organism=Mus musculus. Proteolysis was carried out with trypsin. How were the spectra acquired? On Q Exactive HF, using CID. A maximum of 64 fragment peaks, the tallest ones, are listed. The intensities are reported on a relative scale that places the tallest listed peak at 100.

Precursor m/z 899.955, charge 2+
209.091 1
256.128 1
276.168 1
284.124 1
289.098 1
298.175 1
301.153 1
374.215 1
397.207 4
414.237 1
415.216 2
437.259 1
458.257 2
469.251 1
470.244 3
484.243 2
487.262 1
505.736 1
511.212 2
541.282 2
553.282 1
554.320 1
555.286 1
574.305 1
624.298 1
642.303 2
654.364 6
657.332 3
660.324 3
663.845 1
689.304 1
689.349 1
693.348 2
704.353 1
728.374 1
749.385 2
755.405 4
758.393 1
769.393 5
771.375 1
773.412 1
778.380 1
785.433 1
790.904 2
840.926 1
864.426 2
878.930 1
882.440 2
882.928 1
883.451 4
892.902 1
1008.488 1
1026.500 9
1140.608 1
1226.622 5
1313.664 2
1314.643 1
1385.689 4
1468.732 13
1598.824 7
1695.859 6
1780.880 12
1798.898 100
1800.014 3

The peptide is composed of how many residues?
16 residues long.

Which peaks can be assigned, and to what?
276.168  y2
284.124  b3-H2O
397.207  b4-H2O
415.216  b4
470.244  y3
541.282  y4
555.286  b6-H2O
642.303  b7-H2O
654.364  y5
657.332  y11²⁺
660.324  b7
749.385  y13²⁺
755.405  b8-H2O
769.393  y6
773.412  b8
790.904  y14-H2O²⁺
864.426  y15²⁺
883.451  b9-H2O
1008.488  y8-H2O
1026.500  y8
1226.622  y10
1313.664  y11
1598.824  y14
1798.898  prec

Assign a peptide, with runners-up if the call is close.
AETLASSLQEDLAH[+57.0215]TR (confidence 90%)

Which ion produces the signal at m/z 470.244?
The annotation at m/z 470.244 is y3, which stands for the last 3 residues (HTR), charge 1+.

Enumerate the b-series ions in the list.
b4, b7 and b8.